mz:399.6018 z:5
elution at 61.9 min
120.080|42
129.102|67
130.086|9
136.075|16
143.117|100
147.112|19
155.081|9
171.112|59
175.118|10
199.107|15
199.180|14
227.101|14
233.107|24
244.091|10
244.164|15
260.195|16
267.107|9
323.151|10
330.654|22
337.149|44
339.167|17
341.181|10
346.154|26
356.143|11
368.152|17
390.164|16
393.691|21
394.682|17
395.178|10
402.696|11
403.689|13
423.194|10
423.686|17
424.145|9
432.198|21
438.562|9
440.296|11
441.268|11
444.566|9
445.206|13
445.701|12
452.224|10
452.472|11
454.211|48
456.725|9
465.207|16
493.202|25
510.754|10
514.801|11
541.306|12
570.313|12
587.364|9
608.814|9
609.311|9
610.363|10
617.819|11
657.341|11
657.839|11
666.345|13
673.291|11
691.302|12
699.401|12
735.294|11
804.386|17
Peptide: VAPEEHPTLLTEAPLNPK with a calcium ion in place of two protons (+37.947 Da); the site is not settled
Confidence in the match: low
Fragment ions:
y1-H2O: 129.102
y1-NH3: 130.086
a2: 143.117
y1: 147.112
b2: 171.112
y2: 244.164
b6-H2O++: 323.151
y3-NH3: 341.181
internal PEE: 356.143
y7-H2O++: 394.682
y7-NH3++: 395.178
y7++: 403.689
y8-H2O++: 445.206
y8-NH3++: 445.701
y8++: 454.211
internal EHPT: 465.207
internal PEEH: 493.202
y9++: 510.754
y11-H2O++: 608.814
y11-NH3++: 609.311
y11++: 617.819
y12-H2O++: 657.341
y12-H2O++ isotope: 657.839
y12++: 666.345
internal PEEHPT: 691.302

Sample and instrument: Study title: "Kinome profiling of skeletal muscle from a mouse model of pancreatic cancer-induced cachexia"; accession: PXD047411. Biological source: Mus musculus. Recorded for this sample: strain: C57BL/6J; material: quadriceps muscle; extract: multiplexed kinase inhibitor bead enrichment. The digest was prepared with trypsin. How were the spectra acquired? On Q Exactive HF, using HCD.